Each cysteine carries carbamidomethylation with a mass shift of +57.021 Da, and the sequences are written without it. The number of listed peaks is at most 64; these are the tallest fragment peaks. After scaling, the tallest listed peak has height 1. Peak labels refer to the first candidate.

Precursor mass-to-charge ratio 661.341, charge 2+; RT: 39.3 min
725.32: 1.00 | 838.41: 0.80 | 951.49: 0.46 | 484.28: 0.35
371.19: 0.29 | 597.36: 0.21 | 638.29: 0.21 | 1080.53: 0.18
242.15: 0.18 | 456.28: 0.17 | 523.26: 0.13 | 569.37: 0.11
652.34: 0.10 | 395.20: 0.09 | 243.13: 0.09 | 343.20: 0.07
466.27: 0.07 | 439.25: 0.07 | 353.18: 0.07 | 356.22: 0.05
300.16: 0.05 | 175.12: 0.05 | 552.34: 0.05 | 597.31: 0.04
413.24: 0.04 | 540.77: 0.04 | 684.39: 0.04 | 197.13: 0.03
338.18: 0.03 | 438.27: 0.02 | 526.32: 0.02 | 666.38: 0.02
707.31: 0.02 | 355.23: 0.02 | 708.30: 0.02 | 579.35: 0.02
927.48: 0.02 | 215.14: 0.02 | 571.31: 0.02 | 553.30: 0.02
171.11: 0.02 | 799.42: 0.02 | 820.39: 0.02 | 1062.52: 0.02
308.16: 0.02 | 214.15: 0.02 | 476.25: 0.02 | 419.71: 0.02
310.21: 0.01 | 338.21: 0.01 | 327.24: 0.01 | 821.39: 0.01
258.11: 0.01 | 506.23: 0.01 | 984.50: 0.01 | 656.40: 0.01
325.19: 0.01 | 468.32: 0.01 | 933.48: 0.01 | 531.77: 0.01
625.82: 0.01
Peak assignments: 175.12 (y(1)+), 338.18 (y(2)+), 395.20 (y(3)+), 523.26 (y(4)+), 638.29 (y(5)+), 725.32 (y(6)+), 838.41 (y(7)+), 419.71 (y(7)++), 951.49 (y(8)+), 476.25 (y(8)++), 1080.53 (y(9)+), 540.77 (y(9)++), 597.31 (y(10)++), 625.82 (y(11)++), 242.15 (b(3)+), 371.19 (b(4)+), 484.28 (b(5)+), 597.36 (b(6)+), 684.39 (b(7)+), 799.42 (b(8)+), 927.48 (b(9)+), 984.50 (b(10)+), 506.23 (y(4)-NH3+), 707.31 (y(6)-H2O+), 708.30 (y(6)-NH3+), 820.39 (y(7)-H2O+), 933.48 (y(8)-H2O+), 1062.52 (y(9)-H2O+), 531.77 (y(9)-H2O++), 353.18 (b(4)-H2O+), 466.27 (b(5)-H2O+), 579.35 (b(6)-H2O+), 666.38 (b(7)-H2O+), 214.15 (a(3)+), 343.20 (a(4)+), 456.28 (a(5)+), 569.37 (a(6)+), 656.40 (a(7)+), 652.34 (precursor-H2O++), 171.11 (GL internal), 215.14 (LE-CO internal), 243.13 (LE internal), 300.16 (GLE internal), 338.21 (LEL-H2O internal), 356.22 (LEL internal), 413.24 (GLEL internal)
Proposed sequence: AGLELLSDQGYR, probability 99%
PTMs: none; Formula: C57H92N16O20; Theoretical neutral mass: 1320.6674 Da; Backbone bonds with an ion: 11 of 11; Neutral mass: 1320.667 Da; Order not fixed by the main ion series: none

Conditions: The technique used to fragment the peptides was HCD. The peptides are synthetic standards.